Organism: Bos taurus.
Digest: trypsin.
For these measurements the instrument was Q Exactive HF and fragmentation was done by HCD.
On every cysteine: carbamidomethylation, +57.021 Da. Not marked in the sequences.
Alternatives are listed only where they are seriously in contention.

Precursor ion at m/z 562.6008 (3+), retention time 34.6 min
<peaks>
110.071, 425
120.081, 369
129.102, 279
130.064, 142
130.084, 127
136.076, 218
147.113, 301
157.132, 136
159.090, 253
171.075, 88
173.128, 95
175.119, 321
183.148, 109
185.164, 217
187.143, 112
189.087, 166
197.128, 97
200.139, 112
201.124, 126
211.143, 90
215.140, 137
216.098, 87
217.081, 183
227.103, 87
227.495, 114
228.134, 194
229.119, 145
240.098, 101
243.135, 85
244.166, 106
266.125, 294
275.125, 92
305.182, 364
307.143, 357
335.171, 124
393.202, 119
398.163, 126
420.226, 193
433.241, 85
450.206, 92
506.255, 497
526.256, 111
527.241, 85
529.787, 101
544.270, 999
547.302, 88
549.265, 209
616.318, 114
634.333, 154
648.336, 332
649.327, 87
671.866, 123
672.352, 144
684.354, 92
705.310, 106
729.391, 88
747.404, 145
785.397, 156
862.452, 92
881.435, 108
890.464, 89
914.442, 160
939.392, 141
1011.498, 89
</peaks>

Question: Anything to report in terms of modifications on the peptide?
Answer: No, none to report.

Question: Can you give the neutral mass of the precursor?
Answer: Neutral mass = 3 × (m/z − 1.00728) = 1684.781 Da.

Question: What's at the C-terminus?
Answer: K, lysine.

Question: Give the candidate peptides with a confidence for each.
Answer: HQPSWSSEVVELCK [0.99]

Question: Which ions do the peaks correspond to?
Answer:
110.07  imm. H
307.14  y2
648.34  y5
147.11  y1
266.13  b2
129.10  y1-H2O
159.09  imm. W
549.27  y4
420.23  y3
747.40  y6
939.39  b8
130.08  y1-NH3
705.31  b6-H2O
450.21  b4
729.39  y6-H2O